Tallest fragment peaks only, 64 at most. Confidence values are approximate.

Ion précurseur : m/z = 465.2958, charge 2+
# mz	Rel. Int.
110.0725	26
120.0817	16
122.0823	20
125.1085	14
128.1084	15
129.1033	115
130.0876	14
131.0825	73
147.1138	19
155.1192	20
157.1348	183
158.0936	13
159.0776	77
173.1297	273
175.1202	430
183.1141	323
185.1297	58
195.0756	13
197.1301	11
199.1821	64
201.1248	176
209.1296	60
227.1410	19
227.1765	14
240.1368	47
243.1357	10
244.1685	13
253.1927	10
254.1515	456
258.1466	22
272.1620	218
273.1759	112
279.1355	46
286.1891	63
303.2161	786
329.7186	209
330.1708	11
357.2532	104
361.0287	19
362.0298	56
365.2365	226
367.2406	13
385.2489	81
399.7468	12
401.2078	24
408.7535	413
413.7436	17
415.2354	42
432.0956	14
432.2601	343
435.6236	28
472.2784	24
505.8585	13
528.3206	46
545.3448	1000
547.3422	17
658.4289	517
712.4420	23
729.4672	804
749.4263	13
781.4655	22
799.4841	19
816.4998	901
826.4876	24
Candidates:
1. ISAIIEKR, 0.99
Monoisotopic mass: 928.5706 Da | Error: +7.0 ppm | Explained intensity: 92% | From protein: Protein Red (IK, Q13123) | Protein positions: 535-542 | Residues the ladder does not order: none
Assignments: 545.3448 y(4) | 816.4998 y(7) | 729.4672 y(6) | 303.2161 y(2) | 658.4289 y(5) | 254.1515 b(3)-H2O | 175.1202 y(1) | 408.7535 y(7)++ | 432.2601 y(3) | 183.1141 b(2)-H2O | 173.1297 a(2) | 365.2365 y(6)++ | 272.1620 b(3) | 329.7186 y(5)++ | 157.1348 AI-CO internal | 201.1248 b(2) | 273.1759 y(4)++ | 357.2532 a(4) | 385.2489 b(4) | 159.0776 SA internal | 131.0825 SA-CO internal | 199.1821 II-CO internal | 286.1891 y(2)-NH3 | 185.1297 AI internal | 240.1368 EK-H2O internal | 528.3206 y(4)-NH3 | 415.2354 y(3)-NH3 | 712.4420 y(6)-NH3 | 258.1466 EK internal | 227.1765 II internal | 158.0936 y(1)-NH3 | 244.1685 a(3) | 367.2406 b(4)-H2O | 399.7468 y(7)-H2O++ | 243.1357 IE internal

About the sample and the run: The origin of the sample is Homo sapiens. The proteins were cleaved with trypsin. Tandem mass spectra were obtained by HCD.